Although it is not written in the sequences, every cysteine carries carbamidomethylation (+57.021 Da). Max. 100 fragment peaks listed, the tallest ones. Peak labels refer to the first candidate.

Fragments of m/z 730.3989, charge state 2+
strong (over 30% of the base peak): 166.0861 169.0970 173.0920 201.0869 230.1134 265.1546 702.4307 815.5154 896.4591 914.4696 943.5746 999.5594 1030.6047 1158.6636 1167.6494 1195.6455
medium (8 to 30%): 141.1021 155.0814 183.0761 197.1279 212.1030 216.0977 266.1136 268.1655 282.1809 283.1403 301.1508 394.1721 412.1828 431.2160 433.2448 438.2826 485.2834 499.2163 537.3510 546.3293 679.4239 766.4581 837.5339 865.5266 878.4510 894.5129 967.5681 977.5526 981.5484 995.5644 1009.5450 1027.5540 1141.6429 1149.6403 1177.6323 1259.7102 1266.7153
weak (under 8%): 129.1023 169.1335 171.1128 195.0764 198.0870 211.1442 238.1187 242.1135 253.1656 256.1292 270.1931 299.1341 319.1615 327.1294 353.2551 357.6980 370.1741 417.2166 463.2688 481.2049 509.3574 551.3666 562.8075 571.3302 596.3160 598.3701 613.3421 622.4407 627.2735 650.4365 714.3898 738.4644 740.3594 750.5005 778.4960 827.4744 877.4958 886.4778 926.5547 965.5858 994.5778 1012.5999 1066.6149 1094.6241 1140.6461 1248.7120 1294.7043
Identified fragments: 141.1021 internal-PA-28 | 166.0861 y1 | 169.0970 internal-PA | 171.1128 internal-AV | 173.0920 a2 | 183.0761 b2-18 | 198.0870 internal-QS-18 | 201.0869 b2 | 211.1442 internal-LP | 212.1030 internal-TQ-18 | 216.0977 internal-QS | 230.1134 internal-TQ | 265.1546 y2 | 268.1655 internal-PAV | 270.1931 internal-IR | 282.1809 internal-LPA | 283.1403 internal-ATQ-18 | 301.1508 internal-ATQ | 412.1828 b4-18 | 433.2448 y4 | 438.2826 internal-RLPA | 485.2834 internal-SQIR | 499.2163 b5-18 | 546.3293 y5 | 562.8075 b10^2 | 627.2735 b6-18 | 702.4307 y6 | 740.3594 b7-18 | 815.5154 y7 | 886.4778 a8 | 896.4591 b8-18 | 914.4696 b8 | 926.5547 y8-17 | 943.5746 y8 | 999.5594 a9 | 1009.5450 b9-18 | 1012.5999 y9-18 | 1027.5540 b9 | 1030.6047 y9 | 1140.6461 y10-18 | 1141.6429 y10-17 | 1158.6636 y10 | 1167.6494 a11 | 1177.6323 b11-18 | 1195.6455 b11 | 1259.7102 y11 | 1266.7153 a12 | 1294.7043 b12
First choice: EATQSQIRLPAVF - 0.99
Modifications: none
Calculated monoisotopic mass: 1458.7831 Da
Error: +0.1 ppm
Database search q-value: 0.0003
Source protein: Large ribosomal subunit protein uL4 (rpl-4, O02056)
Species: Caenorhabditis elegans
Neutral mass: 1458.783 Da

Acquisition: Sample organism: Caenorhabditis elegans. Conditions of this sample: strain: syp-4::ha(ie29); gfp::cosa-1(meIs8); genotype: HA-tagged SYP-4, GFP-tagged COSA-1; material: meiotic nuclei from germline; time: young adult (48 hours after L1); medium: peptone-enriched nematode growth medium with E. coli OP50; treatment: bait: anti-HA antibody (SYP-4::HA); extract: anti-HA immunoprecipitation, in-gel digestion. Proteolysis was carried out with chymotrypsin.